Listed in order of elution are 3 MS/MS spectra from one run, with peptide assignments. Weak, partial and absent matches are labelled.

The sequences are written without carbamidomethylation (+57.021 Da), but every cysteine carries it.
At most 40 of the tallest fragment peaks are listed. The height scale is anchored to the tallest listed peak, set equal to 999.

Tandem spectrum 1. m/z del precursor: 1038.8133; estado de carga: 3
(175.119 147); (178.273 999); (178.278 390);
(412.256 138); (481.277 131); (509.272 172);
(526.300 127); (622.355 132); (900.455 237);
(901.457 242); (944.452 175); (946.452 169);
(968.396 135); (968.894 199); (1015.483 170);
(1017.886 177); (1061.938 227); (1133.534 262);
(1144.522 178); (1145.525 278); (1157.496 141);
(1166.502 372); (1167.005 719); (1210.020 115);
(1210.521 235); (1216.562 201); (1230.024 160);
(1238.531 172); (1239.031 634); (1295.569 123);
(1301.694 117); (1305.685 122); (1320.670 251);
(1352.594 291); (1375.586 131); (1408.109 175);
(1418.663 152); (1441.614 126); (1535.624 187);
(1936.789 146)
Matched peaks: y21++ isotope = 1167.005, y21++ = 1166.502, y9 isotope = 901.457, y9 = 900.455, y22++ isotope = 1210.521, y18++ isotope = 968.894, y14 = 1535.624, y11 = 1144.522, y23++ = 1238.531, b5-NH3 = 509.272, y10 = 1015.483, y23-NH3++ = 1230.024, y21-H2O++ = 1157.496, b4 = 412.256, y18++ = 968.396, b6-NH3 = 622.355, y13 = 1375.586, b5 = 526.300, y22++ = 1210.020
Proposed sequence: IGIQNLGSPLWGDDICCAEN[Deamidated]GGNSHSLTK 90%

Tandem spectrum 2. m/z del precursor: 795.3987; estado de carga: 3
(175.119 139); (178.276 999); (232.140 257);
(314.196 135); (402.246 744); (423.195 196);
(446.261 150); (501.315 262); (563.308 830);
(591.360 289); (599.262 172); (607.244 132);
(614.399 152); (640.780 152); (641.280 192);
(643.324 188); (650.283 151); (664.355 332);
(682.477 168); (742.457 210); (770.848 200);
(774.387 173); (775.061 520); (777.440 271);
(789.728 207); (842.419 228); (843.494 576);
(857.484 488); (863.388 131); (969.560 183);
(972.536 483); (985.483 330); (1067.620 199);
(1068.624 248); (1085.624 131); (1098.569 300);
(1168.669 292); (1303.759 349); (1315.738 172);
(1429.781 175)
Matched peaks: y4 = 402.246, y8 = 857.484, y5 = 501.315, y2 = 232.140, y10-H3PO4 = 1068.624, b8 = 842.419, y7 = 742.457, b6 = 643.324, y6 = 614.399, y1 = 175.119
Proposed sequence: QALCVAAQLN[Deamidated]FT[Phospho]KDQLVGLGR with an M+1 precursor 80%; else QALCVAAQ[Deamidated]LNFT[Phospho]KDQLVGLGR with an M+1 precursor 5%

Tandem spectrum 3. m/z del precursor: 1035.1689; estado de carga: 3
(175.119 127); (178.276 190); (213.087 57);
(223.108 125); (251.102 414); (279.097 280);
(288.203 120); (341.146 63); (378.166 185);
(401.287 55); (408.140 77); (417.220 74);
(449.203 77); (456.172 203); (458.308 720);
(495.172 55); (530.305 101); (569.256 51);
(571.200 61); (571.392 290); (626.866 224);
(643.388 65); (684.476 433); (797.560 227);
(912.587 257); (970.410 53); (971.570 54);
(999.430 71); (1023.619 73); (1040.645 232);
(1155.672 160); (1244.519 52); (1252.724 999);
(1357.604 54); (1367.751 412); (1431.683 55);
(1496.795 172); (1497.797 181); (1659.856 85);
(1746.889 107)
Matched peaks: y11 = 1252.724, y4 = 458.308, y6 = 684.476, a2 = 251.102, y12 = 1367.751, y5 = 571.392, b2 = 279.097, y8 = 912.587, y9 = 1040.645, y7 = 797.560, y11++ = 626.866, internal-DPDQ = 456.172, b3 = 378.166, y13 isotope = 1497.797, y13 = 1496.795, y10 = 1155.672, y1 = 175.119, y2 = 288.203, y15 = 1746.889, y14 = 1659.856, internal-YED = 408.140, b4 = 449.203, y9-NH3 = 1023.619, internal-PDQ = 341.146, internal-DP = 213.087, internal-SYED = 495.172, y3 = 401.287, b12 = 1357.604, b11 = 1244.519, internal-PDQDI = 569.256
Proposed sequence: DYVANGGW[Trp->Kynurenin]ETFLSYEDPDQDILIGLLR 80%

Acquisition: Digestion enzyme: trypsin. Measurements were performed with Orbitrap Fusion Lumos as the instrument.